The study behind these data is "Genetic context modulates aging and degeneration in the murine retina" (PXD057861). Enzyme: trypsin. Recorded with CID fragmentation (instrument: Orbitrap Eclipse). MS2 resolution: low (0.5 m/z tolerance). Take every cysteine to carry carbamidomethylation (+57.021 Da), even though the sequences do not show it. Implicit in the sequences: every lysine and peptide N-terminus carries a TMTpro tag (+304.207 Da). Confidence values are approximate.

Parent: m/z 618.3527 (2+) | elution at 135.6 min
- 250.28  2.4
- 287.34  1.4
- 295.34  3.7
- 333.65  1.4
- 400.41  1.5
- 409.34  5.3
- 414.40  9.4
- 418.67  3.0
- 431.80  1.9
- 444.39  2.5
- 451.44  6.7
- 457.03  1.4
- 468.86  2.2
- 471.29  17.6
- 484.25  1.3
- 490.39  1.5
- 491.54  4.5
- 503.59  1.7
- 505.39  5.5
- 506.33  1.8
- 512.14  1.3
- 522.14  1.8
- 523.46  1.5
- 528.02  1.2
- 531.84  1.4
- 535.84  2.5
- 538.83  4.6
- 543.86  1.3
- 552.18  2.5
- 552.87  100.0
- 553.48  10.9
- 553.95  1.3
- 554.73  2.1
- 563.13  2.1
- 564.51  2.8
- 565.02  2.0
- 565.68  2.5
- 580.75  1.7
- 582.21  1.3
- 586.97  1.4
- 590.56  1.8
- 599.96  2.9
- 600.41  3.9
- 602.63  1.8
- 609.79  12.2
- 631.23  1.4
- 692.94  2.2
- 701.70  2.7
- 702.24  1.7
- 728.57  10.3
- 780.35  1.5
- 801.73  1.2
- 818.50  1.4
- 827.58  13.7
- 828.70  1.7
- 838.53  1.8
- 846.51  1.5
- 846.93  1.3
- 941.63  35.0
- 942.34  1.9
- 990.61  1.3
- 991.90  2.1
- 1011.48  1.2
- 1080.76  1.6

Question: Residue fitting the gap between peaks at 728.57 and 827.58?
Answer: The difference is 99.01, which corresponds to valine (V), residue mass 99.07.

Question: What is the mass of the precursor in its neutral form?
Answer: 1234.691 Da, i.e. (m/z − 1.00728) × 2.

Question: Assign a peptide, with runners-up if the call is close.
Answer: IFYVNYL, strong

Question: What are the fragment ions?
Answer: 295.34: y2, 409.34: y3, 609.79: parent-H2O++, 728.57: b3, 827.58: b4, 828.70: b4 M+1, 941.63: b5

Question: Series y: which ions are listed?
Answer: y2 and y3.

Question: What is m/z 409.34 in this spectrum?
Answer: m/z 409.34 corresponds to y3, i.e. the last 3 residues (NYL), charge 1+.

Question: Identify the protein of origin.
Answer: Rho GTPase-activating protein 1 (Arhgap1, Q5FWK3), residues 186 to 192.

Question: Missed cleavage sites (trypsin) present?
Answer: Zero.